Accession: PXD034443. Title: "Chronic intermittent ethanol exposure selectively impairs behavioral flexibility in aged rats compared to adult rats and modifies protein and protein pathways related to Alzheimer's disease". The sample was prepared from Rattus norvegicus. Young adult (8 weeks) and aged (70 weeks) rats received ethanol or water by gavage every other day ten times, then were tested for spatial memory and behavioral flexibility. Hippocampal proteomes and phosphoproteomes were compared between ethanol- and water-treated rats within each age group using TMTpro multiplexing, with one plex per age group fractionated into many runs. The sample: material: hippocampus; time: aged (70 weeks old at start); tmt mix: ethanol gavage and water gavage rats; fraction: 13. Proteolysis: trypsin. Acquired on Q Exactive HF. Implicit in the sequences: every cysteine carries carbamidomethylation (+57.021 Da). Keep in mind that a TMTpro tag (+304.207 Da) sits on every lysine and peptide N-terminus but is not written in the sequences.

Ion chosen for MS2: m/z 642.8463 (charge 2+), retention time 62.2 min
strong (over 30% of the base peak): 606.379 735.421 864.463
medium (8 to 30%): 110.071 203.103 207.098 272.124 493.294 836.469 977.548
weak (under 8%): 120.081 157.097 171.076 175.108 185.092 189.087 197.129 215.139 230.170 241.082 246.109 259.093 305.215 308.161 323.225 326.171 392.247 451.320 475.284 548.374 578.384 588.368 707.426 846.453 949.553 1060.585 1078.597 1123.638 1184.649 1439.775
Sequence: STIEEITTS [99%]
Modified residues: only the fixed ones; Mass error: -0.1 ppm; Bond coverage: 7 of 8; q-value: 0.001; Source protein: Alpha-internexin (Ina, P23565); Protein positions: 492-500; Termini: one end was not made by the enzyme; Residues whose order the peaks leave open: T8-S9
Marked peaks: 175.11 internal TT-CO, 185.09 internal TT-H2O, 189.09 y2-H2O, 197.13 internal TI-H2O, 203.10 internal TT, 207.10 y2, 215.14 internal TI, 241.08 internal EE-H2O, 259.09 internal EE, 305.22 whole tag, 392.25 b1, 475.28 b2-H2O, 493.29 b2, 578.38 a3, 588.37 b3-H2O, 606.38 b3, 707.43 a4, 735.42 b4, 836.47 a5, 846.45 b5-H2O, 864.46 b5, 949.55 a6, 977.55 b6, 1060.59 b7-H2O, 1078.60 b7